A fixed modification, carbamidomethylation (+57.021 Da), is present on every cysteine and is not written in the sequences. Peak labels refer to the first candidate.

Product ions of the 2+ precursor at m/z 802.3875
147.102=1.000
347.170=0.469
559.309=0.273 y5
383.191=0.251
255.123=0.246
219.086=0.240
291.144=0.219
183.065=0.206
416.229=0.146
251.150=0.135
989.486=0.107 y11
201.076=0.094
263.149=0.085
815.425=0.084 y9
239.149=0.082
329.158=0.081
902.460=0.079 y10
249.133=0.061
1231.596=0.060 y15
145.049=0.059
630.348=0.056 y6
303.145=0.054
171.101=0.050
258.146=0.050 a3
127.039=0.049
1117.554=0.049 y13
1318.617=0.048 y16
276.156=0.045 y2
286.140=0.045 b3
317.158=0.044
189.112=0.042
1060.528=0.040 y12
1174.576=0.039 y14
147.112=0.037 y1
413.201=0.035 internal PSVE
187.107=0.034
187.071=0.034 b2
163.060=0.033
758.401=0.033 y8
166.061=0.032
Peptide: ADVSGGGASSGGAAPSVEK
Probability: 0.90
Modifications: none
Precursor mass error: +7.4 ppm
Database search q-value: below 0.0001
From protein: Rab-GAP TBC domain-containing protein (CHLRE_17g737050v5, A0A2K3CRG0)
Protein positions: 278-296
Protein's organism: Chlamydomonas reinhardtii

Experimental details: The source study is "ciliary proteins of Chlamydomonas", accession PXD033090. The sample was prepared from Chlamydomonas reinhardtii. Conditions of this sample: strain: 21gr (CC-1690, mt+); genotype: wild type; material: cilia. Protein digestion was performed with trypsin. MS2 spectra: HCD, acquired on Q Exactive HF.